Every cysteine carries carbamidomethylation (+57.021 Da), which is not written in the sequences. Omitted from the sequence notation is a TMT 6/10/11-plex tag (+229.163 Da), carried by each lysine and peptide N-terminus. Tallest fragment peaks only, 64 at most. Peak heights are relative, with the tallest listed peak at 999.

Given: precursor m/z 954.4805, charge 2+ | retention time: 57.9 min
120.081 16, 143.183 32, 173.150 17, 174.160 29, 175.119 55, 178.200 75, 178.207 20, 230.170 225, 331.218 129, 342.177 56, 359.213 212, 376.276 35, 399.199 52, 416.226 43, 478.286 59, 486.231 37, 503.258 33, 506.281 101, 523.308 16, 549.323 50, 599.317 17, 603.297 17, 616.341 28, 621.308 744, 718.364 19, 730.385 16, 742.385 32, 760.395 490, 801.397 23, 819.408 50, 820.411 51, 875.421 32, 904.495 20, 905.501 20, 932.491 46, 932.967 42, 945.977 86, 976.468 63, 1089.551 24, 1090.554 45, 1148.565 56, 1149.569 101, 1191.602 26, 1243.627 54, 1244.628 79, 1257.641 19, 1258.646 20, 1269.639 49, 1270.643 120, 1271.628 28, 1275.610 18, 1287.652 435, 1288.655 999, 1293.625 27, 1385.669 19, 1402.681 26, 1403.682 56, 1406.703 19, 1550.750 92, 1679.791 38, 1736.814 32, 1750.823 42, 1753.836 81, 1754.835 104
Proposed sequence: EFDPTITDGSLSGPSR - 99%
Modifications: only the fixed ones
Calculated mass: 1906.9475 Da
Mass error: -0.6 ppm
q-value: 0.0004
Protein match: Caldesmon 1 (Cald1, E9QA15)
Location: 120-135
Neutral mass: 1906.946 Da
Residues whose order the peaks leave open: G9-S10, G13-S15
Peak identities: 175.119 [y1 +R], 416.226 [y4 +GPS], 503.258 [y5 +S], 616.341 [y6 +L], 760.395 [y8 +GS], 875.421 [y9 +D], 976.468 [y10 +T], 1089.551 [y11 +I], 1287.652 [y13 +PT], 1402.681 [y14 +D], 359.213 [b1 +E], 506.281 [b2 +F], 621.308 [b3 +D], 718.364 [b4 +P], 819.408 [b5 +T], 932.491 [b6 +I], 1148.565 [b8 +TD], 342.177 [y3-NH3], 399.199 [y4-NH3], 486.231 [y5-NH3], 599.317 [y6-NH3], 742.385 [y8-H2O], 1269.639 [y13-H2O], 603.297 [b3-H2O], 801.397 [b5-H2O], 331.218 [a1], 478.286 [a2], 904.495 [a6], 120.081 [immonium F], 230.170 [tag ion], 820.411 [b5+i], 905.501 [a6+i]

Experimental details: Sample source (organism): Mus musculus. The sample: run type: fraction series; material: liver; genotype: Hlcs floxed; time: 24 h fasted; tmt mix: eGFP-injected control and iCre-injected Hlcs liver knockout; fraction: 19. Protein digestion was performed with trypsin. Acquired on Orbitrap Fusion Lumos with HCD.